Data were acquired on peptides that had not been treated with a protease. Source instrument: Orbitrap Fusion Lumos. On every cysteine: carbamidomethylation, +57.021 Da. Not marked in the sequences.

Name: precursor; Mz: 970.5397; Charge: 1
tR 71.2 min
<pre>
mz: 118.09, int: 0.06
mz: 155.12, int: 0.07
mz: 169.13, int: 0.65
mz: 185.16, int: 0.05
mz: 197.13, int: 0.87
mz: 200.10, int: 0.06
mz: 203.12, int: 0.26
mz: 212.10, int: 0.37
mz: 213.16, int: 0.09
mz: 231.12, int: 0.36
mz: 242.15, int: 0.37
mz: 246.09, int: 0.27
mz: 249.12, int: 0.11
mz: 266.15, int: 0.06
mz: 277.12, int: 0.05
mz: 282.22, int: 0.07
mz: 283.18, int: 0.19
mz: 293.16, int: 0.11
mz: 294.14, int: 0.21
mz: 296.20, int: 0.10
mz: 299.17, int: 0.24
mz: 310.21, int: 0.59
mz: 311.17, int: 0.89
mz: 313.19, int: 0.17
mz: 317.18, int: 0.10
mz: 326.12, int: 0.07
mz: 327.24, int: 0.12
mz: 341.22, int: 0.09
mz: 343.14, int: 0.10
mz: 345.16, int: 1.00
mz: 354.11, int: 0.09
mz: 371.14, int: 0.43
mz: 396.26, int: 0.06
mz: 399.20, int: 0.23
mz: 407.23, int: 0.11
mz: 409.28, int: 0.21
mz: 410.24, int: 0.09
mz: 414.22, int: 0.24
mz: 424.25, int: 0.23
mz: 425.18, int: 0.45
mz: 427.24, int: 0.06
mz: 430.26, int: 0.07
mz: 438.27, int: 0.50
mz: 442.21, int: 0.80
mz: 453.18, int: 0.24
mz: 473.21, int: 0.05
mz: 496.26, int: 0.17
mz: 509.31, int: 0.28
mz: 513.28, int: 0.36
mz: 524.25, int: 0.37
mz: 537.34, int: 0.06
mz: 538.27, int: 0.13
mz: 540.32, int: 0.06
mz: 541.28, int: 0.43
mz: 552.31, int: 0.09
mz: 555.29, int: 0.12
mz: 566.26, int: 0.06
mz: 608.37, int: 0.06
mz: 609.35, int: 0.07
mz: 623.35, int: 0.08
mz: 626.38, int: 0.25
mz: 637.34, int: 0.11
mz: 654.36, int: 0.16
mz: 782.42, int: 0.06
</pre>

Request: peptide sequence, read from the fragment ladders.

The precursor ion (m/z 970.5397, charge 1+) has a neutral mass of 969.532 Da.

y ladder, read from the C-terminal end, beginning with water plus a proton (19.018):
y1 118.09: +99.07 = V
y3 317.18: +199.09 = a gap consistent with A + Q
y4 430.26: +113.08 = L/I
y6 626.38: +196.12 = a gap consistent with P + V
From the final y ion to the full peptide (MH+): 344.16 = a stretch that the mass alone does not identify

Take a proton (1.007) as the start and read the b series from the N-terminus:
b2 231.12: +230.11 = a gap consistent with M + V
b3 345.16: +114.04 = N
b4 442.21: +97.05 = P
b5 541.28: +99.07 = V
b6 654.36: +113.08 = L/I
b7 782.42: +128.06 = Q
Last b ion to whole peptide (MH+, less water): 170.11 = a gap consistent with A + V, or G + L/I

From b 782.42, y 118.09 and the neutral mass: 71.04 = A

What the steps support is {230.11}NPVLQAV; they leave the rest open. Leu and Ile weigh the same, so both are written L.

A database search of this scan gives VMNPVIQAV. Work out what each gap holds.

230.11: VM, 230.109 by calculation
Whole peptide: calculated 969.532 Da, measured 969.532.

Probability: 99%
Ions assigned:
y1	118.09
a2	203.12
b2	231.12
y3-H2O	299.17
PVI internal	310.21
NPV internal	311.17
IQA internal	313.19
y3	317.18
VIQ internal	341.22
MNP internal	343.14
b3	345.16
a4	414.22
NPVI internal	424.25
b4-NH3	425.18
y4	430.26
PVIQ internal	438.27
b4	442.21
PVIQA internal	509.31
a5	513.28
b5-NH3	524.25
b5	541.28
y6	626.38
b6-NH3	637.34
b6	654.36
b7	782.42